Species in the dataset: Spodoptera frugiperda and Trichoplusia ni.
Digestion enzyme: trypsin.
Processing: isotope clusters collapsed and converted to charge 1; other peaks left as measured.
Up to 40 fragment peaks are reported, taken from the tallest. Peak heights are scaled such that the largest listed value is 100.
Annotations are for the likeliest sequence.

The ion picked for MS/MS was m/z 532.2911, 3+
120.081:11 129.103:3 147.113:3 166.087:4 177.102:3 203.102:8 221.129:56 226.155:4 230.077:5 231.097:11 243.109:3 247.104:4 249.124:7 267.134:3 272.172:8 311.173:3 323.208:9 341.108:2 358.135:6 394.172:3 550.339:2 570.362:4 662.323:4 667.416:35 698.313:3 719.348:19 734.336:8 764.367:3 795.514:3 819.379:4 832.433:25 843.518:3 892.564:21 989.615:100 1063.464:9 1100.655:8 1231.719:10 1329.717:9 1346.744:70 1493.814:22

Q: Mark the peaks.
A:
120.081 immonium F
129.103 y_1-H2O
147.113 y_1
221.129 a_2
226.155 internal PK
230.077 internal DN
243.109 internal NQ
249.124 b_2
323.208 internal PPK
358.135 internal DNQ
570.362 y_6
667.416 y_7
795.514 y_8
892.564 y_9
989.615 y_10
1100.655 y_11-NH3
1231.719 y_12
1329.717 y_13-NH3
1346.744 y_13
1493.814 y_14

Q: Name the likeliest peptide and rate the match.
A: TFDNQPPKPPLGGVK 99%

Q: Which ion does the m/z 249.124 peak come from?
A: m/z 249.124, ion b_2, the first 2 residues (TF), charge 1+.

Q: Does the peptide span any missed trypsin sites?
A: There are none.

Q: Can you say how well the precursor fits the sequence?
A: Taking 532.2911 as the calculated m/z, the error equals 0.0 ppm.